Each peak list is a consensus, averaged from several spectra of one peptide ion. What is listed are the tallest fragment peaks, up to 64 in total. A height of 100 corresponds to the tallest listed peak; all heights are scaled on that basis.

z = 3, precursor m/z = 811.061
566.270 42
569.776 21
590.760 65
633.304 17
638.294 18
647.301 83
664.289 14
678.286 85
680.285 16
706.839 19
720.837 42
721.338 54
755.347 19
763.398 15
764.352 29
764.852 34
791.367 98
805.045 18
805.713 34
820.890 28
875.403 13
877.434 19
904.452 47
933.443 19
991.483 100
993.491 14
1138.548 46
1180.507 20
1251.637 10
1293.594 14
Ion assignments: y6 at 678.286, y7 at 791.367, y8 at 904.452, y9 at 991.483, y10 at 1138.548, y10++ at 569.776, y11 at 1251.637, y17++ at 933.443, b5 at 566.270, b11 at 1180.507, b11++ at 590.760, b12 at 1293.594, b12++ at 647.301, b13++ at 720.837, b14++ at 764.352, b15++ at 820.890, b16++ at 877.434, b12-H2O++ at 638.294, b14-H2O++ at 755.347, precursor-H2O+++ at 805.045, b13++ 13C at 721.338, b14++ 13C at 764.852
Top candidate: PSMHLPVSSDELFSLLDEASEK, probability 0.90
Calculated monoisotopic mass: 2430.1625 Da
Bonds covered: 7 of 21

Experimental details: Organism of origin: Zea mays. Fragmentation technique: CID.